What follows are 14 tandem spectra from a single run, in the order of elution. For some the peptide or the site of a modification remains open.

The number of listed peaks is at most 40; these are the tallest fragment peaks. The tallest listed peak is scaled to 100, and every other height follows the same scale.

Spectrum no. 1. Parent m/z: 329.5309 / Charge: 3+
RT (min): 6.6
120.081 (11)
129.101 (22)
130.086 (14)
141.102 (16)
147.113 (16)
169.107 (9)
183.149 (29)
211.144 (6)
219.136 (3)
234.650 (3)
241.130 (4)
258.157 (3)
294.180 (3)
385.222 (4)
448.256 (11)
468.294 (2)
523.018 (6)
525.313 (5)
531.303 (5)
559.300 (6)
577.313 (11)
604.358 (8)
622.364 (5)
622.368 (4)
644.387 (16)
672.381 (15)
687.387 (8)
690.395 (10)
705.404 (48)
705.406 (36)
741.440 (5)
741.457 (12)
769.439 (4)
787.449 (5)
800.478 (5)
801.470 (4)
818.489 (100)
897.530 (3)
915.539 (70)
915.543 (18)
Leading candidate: APLTRPGFK, very strong
Calculated monoisotopic mass: 985.5709 Da; Observed mass: 985.571 Da
Ion assignments: Imm-F at 120.081 | y1-H2O at 129.101 | y1-NH3 at 130.086 | a2 at 141.102 | y1 at 147.113 | int(PL-CO) at 183.149 | int(PL) at 211.144 | int(TR) at 258.157 | y2 at 294.180 | y4 at 448.256 | int(PLTR) at 468.294 | y5 at 604.358 | int(PLTRPG) at 622.368 | y6-H2O at 687.387 | y6 at 705.404 | y7-H2O at 800.478 | y7-NH3 at 801.470 | y7 at 818.489 | y8-H2O at 897.530 | y8 at 915.539

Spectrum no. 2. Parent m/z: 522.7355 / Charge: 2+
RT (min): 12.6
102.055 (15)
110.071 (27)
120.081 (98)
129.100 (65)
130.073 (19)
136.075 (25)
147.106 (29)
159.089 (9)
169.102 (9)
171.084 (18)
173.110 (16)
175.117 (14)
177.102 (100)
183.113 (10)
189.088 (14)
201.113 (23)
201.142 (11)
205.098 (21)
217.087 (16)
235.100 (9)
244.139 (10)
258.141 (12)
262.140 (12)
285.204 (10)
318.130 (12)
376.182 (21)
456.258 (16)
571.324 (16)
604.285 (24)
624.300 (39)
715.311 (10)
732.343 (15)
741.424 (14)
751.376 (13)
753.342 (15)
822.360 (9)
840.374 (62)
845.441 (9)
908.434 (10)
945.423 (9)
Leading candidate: GFSETFNDK, very strong
Calculated monoisotopic mass: 1043.4560 Da; Observed mass: 1043.456 Da
Ion assignments: Imm-E at 102.055 | Imm-F at 120.081 | a2 at 177.102 | b2 at 205.098 | y2 at 262.140 | int(SET) at 318.130 | y3 at 376.182 | y5 at 624.300 | y6 at 753.342 | y7-H2O at 822.360 | y7 at 840.374

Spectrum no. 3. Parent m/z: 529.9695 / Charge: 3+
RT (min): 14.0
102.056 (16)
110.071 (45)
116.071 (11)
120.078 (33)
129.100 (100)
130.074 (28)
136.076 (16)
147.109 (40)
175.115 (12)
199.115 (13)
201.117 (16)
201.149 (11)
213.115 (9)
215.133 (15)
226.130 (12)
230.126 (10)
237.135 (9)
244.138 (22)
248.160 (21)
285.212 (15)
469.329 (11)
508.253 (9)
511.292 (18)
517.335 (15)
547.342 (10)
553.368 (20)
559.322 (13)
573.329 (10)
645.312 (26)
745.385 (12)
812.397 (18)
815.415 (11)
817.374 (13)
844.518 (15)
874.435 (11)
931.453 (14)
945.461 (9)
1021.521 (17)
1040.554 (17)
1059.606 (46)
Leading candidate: VHAAEHVAIVEATIK, strong
Calculated monoisotopic mass: 1586.8780 Da; Observed mass: 1586.887 Da
Ion assignments: Imm-E at 102.056 | Imm-H at 110.071 | b2 at 237.135 | b5 at 508.253 | b6 at 645.312 | b8 at 815.415 | y8 at 844.518

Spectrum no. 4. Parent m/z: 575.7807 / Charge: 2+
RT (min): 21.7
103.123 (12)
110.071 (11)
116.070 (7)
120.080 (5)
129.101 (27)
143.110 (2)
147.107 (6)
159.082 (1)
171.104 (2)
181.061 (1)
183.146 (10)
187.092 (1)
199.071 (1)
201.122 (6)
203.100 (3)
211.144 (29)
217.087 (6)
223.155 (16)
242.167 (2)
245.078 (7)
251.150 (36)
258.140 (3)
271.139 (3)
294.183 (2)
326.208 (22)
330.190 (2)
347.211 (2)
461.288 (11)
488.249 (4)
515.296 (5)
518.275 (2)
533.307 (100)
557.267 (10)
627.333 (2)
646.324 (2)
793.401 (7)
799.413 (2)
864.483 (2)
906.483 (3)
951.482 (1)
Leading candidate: DELFQSHFK, strong
Calculated monoisotopic mass: 1149.5455 Da; Observed mass: 1149.547 Da
Ion assignments: Imm-H at 110.071 | Imm-F at 120.080 | y1-H2O at 129.101 | b2 at 245.078 | y2 at 294.183 | y4 at 518.275 | y5 at 646.324 | y6 at 793.401 | y7 at 906.483

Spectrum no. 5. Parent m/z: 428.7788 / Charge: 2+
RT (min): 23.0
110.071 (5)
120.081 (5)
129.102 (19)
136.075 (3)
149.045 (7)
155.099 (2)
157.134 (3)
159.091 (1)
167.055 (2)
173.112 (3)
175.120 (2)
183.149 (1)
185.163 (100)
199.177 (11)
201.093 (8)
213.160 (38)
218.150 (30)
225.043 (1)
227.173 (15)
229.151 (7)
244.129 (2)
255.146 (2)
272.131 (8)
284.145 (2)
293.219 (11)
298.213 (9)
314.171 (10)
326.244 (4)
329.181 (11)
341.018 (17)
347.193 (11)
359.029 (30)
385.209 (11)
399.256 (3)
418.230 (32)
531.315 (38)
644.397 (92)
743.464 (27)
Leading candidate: IVILAEAK, very strong
Calculated monoisotopic mass: 855.5430 Da; Observed mass: 855.543 Da
Ion assignments: y1-H2O at 129.102 | a2 at 185.163 | b2 at 213.160 | y2 at 218.150 | int(IL) at 227.173 | int(ILA) at 298.213 | int(LAE) at 314.171 | b3 at 326.244 | y3-H2O at 329.181 | y3 at 347.193 | int(LAEA) at 385.209 | y4 at 418.230 | y5 at 531.315 | y6 at 644.397 | y7 at 743.464

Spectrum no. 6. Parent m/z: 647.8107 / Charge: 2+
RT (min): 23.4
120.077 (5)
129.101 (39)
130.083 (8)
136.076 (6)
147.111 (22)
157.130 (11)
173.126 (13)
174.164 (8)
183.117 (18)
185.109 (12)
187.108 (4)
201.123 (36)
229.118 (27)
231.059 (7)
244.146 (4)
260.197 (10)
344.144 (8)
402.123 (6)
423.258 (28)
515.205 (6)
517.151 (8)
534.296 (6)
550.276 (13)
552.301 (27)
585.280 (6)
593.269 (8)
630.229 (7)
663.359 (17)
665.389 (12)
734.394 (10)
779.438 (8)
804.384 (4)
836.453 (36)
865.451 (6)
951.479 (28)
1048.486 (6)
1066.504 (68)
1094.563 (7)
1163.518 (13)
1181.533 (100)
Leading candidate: IDDDGNIEYLK, very strong
Calculated monoisotopic mass: 1293.6089 Da; Observed mass: 1293.607 Da
Ion assignments: y1-H2O at 129.101 | Imm-Y at 136.076 | y1 at 147.111 | a2 at 201.123 | b2 at 229.118 | int(DD) at 231.059 | y2 at 260.197 | b3 at 344.144 | int(DDGN) at 402.123 | y3 at 423.258 | y4-H2O at 534.296 | y4 at 552.301 | b6 at 630.229 | y5 at 665.389 | y6 at 779.438 | y7 at 836.453 | y8 at 951.479 | y9-H2O at 1048.486 | y9 at 1066.504 | y10-H2O at 1163.518 | y10 at 1181.533

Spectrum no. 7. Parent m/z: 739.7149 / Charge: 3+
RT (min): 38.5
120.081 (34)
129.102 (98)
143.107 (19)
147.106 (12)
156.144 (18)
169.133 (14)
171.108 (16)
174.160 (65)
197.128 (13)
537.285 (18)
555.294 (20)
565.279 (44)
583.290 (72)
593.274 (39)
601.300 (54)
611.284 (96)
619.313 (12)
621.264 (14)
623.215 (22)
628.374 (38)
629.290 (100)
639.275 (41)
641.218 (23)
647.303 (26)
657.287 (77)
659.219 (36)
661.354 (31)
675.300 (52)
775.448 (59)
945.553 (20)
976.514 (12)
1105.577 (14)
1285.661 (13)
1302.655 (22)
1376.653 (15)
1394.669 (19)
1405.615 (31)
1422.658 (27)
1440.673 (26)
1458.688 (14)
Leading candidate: EVQQSGSTVPVETTIGEAVASK, weak
Observed mass: 2216.123 Da
Ion assignments: y1-H2O at 129.102 | b6-H2O at 611.284 | b6 at 629.290 | y7 at 661.354 | y10 at 976.514 | y11 at 1105.577

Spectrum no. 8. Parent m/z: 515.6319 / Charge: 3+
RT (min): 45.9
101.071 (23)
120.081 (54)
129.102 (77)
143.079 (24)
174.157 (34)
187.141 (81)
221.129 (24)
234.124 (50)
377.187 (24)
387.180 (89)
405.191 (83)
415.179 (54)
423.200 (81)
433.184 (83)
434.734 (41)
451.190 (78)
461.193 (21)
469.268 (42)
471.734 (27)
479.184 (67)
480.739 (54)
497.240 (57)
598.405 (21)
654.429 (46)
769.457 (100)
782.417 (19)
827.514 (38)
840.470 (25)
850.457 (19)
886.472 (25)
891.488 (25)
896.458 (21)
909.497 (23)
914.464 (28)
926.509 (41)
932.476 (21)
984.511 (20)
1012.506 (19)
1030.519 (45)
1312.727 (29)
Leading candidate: TLQFDITQVVRPK, weak
Observed mass: 1543.874 Da
Ion assignments: Imm-Q at 101.071 | Imm-F at 120.081 | y1-H2O at 129.102 | a2 at 187.141 | y5 at 598.405 | y7 at 827.514 | y11-H2O at 1312.727

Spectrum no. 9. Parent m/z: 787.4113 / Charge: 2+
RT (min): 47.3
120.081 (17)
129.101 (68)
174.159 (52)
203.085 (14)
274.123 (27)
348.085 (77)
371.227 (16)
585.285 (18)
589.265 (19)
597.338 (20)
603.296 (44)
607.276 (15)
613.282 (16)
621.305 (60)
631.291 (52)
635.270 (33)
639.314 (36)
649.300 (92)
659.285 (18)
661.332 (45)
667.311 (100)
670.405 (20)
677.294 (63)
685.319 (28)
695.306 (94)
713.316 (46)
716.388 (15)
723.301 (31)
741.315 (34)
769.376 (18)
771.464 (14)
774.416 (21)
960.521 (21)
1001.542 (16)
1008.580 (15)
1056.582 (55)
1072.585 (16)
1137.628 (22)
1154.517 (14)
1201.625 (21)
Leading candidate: MAAVEANLLPEM[Oxidation]LR, strong
Calculated monoisotopic mass: 1572.8004 Da; Observed mass: 1572.808 Da
Ion assignments: b2 at 203.085 | b3 at 274.123 | y5-CH4SO at 597.338 | y5 at 661.332 | y6 at 774.416 | y8 at 1001.542 | y9-CH4SO at 1008.580 | y9 at 1072.585 | y10-CH4SO at 1137.628 | y10 at 1201.625

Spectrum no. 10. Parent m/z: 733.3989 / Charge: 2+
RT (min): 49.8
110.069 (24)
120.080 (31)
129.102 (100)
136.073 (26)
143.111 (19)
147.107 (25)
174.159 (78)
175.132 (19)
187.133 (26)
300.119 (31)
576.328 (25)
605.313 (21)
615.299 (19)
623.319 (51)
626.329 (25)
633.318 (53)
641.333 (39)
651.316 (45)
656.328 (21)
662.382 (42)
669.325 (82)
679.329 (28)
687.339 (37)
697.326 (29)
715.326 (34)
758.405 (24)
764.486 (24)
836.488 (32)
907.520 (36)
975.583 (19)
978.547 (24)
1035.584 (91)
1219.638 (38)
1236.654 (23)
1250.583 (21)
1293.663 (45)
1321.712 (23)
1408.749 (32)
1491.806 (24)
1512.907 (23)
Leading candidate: ESTIGAAFLSQTIK, strong
Calculated monoisotopic mass: 1464.7824 Da; Observed mass: 1464.783 Da
Ion assignments: Imm-F at 120.080 | y1-H2O at 129.102 | b3-H2O at 300.119 | y5 at 576.328 | y7 at 836.488 | y8 at 907.520 | y9 at 978.547 | y10 at 1035.584

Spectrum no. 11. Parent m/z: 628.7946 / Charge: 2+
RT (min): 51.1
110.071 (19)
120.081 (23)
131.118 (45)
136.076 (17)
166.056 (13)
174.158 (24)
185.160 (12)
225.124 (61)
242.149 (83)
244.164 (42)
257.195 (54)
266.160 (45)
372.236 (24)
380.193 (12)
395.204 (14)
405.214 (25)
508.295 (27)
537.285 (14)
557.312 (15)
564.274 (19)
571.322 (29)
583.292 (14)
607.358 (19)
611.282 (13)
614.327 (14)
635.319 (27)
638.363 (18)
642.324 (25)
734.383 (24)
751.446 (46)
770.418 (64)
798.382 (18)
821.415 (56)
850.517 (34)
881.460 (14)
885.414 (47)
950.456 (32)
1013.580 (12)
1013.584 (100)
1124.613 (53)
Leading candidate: [Acetyl]-SIESYAM[Oxidation]ELR, strong
Calculated monoisotopic mass: 1255.5755 Da; Observed mass: 1255.575 Da
Ion assignments: Imm-Y at 136.076 | b2-H2O at 225.124 | y4 at 564.274 | y5-CH4SO at 571.322 | y5 at 635.319 | y6-CH4SO at 734.383 | y6 at 798.382 | y7-CH4SO at 821.415 | y7 at 885.414 | y8-CH4SO at 950.456

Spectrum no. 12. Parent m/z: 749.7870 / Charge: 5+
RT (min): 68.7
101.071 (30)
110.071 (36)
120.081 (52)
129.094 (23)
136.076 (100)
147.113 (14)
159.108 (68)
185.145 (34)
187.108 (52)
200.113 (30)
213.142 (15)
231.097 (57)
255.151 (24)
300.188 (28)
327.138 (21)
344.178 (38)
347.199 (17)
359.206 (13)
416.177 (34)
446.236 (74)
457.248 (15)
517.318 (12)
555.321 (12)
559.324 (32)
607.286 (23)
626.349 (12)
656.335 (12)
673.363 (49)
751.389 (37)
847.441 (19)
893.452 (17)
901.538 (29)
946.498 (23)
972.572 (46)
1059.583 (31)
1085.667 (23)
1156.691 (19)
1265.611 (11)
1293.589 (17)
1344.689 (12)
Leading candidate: SVLAQFLVDAGIRPVSIASYNHLGNNDGYNLSSPR, weak
Observed mass: 3743.899 Da
Ion assignments: Imm-Q at 101.071 | Imm-H at 110.071 | Imm-F at 120.081 | Imm-Y at 136.076 | b2 at 187.108 | b3 at 300.188 | y3 at 359.206 | y4 at 446.236 | y5 at 559.324 | y6-NH3 at 656.335 | y6 at 673.363 | y8 at 893.452 | y12 at 1293.589

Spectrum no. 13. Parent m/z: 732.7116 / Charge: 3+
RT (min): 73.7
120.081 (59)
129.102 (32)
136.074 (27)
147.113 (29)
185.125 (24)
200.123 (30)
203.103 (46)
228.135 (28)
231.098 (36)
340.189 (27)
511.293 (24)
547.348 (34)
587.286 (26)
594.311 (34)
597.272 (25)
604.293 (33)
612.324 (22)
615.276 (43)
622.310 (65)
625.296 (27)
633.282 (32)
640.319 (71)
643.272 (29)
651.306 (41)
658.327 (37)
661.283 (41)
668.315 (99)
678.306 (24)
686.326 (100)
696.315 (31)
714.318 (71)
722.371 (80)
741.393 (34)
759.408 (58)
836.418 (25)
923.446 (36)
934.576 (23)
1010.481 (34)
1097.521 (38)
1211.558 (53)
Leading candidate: QVEALFALLNSSSNPTETFK, strong
Calculated monoisotopic mass: 2195.1110 Da; Observed mass: 2195.113 Da
Ion assignments: Imm-F at 120.081 | y1-H2O at 129.102 | y1 at 147.113 | b2 at 228.135 | y11-H2O^2 at 597.272 | y6 at 722.371 | b7-H2O at 741.393 | b7 at 759.408 | y7 at 836.418 | y8 at 923.446 | y9 at 1010.481 | y10 at 1097.521 | y11 at 1211.558

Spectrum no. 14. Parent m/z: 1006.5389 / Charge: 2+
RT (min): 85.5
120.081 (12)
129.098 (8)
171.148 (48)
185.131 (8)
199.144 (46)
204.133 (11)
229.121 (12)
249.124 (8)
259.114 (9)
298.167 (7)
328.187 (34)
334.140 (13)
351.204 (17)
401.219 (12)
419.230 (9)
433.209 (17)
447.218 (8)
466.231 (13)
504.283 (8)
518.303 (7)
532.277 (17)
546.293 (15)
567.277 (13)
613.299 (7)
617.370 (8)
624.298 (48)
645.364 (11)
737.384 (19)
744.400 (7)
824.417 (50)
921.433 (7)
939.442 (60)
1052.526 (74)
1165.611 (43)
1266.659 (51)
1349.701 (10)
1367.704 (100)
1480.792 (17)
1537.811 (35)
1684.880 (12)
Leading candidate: VVEFGITTLIDSLGTDFGK, strong
Calculated monoisotopic mass: 2011.0514 Da; Observed mass: 2011.063 Da
Ion assignments: Imm-F at 120.081 | a2 at 171.148 | b2 at 199.144 | y2 at 204.133 | int(VE) at 229.121 | b3 at 328.187 | int(EFG) at 334.140 | y3 at 351.204 | int(FGIT) at 419.230 | int(VEFG) at 433.209 | y4 at 466.231 | a5 at 504.283 | b5 at 532.277 | y5 at 567.277 | a6 at 617.370 | y6 at 624.298 | b6 at 645.364 | y7 at 737.384 | y8 at 824.417 | y9-H2O at 921.433 | y9 at 939.442 | y10 at 1052.526 | y11 at 1165.611 | y12 at 1266.659 | y13-H2O at 1349.701 | y13 at 1367.704 | y14 at 1480.792 | y15 at 1537.811 | y16 at 1684.880

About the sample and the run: Digestion was done with trypsin.